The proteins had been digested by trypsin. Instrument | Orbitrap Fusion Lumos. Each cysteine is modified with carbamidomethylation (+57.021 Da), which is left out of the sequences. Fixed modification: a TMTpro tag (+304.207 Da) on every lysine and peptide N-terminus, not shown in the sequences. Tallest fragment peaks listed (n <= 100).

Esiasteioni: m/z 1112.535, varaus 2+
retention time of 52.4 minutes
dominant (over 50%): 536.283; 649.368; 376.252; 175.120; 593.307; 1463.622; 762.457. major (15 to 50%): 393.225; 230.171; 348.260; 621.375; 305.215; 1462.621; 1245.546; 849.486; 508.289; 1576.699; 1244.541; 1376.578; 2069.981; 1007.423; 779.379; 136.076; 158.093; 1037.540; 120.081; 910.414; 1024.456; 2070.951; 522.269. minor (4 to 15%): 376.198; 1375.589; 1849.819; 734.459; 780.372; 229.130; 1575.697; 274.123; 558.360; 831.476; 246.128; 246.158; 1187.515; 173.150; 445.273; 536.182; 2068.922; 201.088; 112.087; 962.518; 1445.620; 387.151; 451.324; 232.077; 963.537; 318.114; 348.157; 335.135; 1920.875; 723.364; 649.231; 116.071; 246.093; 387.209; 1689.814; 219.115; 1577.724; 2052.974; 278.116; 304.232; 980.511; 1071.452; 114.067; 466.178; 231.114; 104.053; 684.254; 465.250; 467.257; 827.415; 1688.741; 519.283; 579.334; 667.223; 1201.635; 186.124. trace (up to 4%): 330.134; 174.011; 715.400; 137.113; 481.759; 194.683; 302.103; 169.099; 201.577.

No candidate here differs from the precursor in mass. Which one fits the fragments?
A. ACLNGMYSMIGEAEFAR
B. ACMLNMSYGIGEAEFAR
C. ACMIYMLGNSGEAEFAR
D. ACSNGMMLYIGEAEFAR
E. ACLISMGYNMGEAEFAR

ACLISMGYNMGEAEFAR, labeled E. The b and y ion matches total 10 for A, 8 for B, 8 for C, 8 for D and 19 for E.

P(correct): 0.99
Ions assigned:
imm(M)	104.053
imm(R-NH3)	112.087
imm(F)	120.081
imm(Y)	136.076
y1-NH3	158.093
y1	175.120
internal EA	201.088
internal FA	219.115
y2-NH3	229.130
internal NM	246.093
internal CL-CO	246.128
y2	246.158
internal CL	274.123
internal YN	278.116
cleaved tag	305.215
internal MGE	318.114
internal GYN	335.135
internal AEF	348.157
a1	348.260
y3-NH3	376.198
b1	376.252
internal GEAE	387.151
internal CLI	387.209
y3	393.225
internal MGYN	466.178
a2	508.289
y4	522.269
b2	536.283
y5	593.307
a3	621.375
b3	649.368
a4	734.459
b4	762.457
y7	779.379
b5-H2O	831.476
b5	849.486
y8	910.414
b6-H2O	962.518
y9-NH3	1007.423
y9	1024.456
b7	1037.540
y10	1187.515
y11	1244.541
y11 M+1	1245.546
y12	1375.589
y13	1462.621
y14	1575.697